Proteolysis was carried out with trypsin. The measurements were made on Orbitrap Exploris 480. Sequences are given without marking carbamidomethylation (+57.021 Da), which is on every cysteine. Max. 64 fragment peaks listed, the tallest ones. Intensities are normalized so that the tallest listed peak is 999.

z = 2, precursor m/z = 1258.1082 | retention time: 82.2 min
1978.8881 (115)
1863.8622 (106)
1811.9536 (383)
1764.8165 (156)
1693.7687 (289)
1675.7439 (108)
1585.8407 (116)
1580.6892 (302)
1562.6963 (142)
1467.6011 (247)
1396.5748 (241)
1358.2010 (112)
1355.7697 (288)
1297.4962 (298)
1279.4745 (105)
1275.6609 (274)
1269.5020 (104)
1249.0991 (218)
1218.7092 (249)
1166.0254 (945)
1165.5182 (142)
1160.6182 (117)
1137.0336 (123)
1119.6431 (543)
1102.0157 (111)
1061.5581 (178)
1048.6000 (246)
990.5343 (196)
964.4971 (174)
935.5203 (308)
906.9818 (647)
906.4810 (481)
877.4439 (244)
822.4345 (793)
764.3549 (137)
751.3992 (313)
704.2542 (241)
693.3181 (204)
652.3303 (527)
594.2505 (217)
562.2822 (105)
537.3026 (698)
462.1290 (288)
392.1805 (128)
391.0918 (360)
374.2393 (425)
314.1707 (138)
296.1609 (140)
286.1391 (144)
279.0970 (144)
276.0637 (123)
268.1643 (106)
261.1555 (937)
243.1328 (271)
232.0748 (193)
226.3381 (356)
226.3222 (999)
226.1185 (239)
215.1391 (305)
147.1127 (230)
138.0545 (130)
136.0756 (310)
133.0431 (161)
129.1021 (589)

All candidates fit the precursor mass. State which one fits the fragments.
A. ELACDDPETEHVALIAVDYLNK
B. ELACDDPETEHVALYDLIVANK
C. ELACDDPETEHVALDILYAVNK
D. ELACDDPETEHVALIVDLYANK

Candidate A, ELACDDPETEHVALIAVDYLNK.

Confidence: confident
Ion assignments:
261.1555 → y2
822.4345 → y7
537.3026 → y4
906.9818 → y16^2 iso1
129.1021 → y1-H2O
1119.6431 → y10
652.3303 → y5
906.4810 → y16^2
374.2393 → y3
1811.9536 → y16
391.0918 → int(CDD)
751.3992 → y6
136.0756 → immonium Y
935.5203 → y8
215.1391 → a2
1580.6892 → b14
1297.4962 → b11
1693.7687 → b15
1355.7697 → y12
462.1290 → int(ACDD)
243.1328 → b2
1218.7092 → y11
1467.6011 → b13
1048.6000 → y9
704.2542 → b6
1396.5748 → b12
147.1127 → y1
1249.0991 → parent-H2O^2
594.2505 → int(PETEH)
693.3181 → int(PETEHV)
232.0748 → int(AC)
133.0431 → immonium C(cam)
1764.8165 → b16
279.0970 → int(DY)
286.1391 → int(AVD)
1562.6963 → b14-H2O
296.1609 → b3-H2O
314.1707 → b3
392.1805 → int(DYL)
1137.0336 → y20^2
276.0637 → int(CD)
1585.8407 → y14
1978.8881 → b18
1675.7439 → b15-H2O
1863.8622 → b17
1279.4745 → b11-H2O
1269.5020 → a11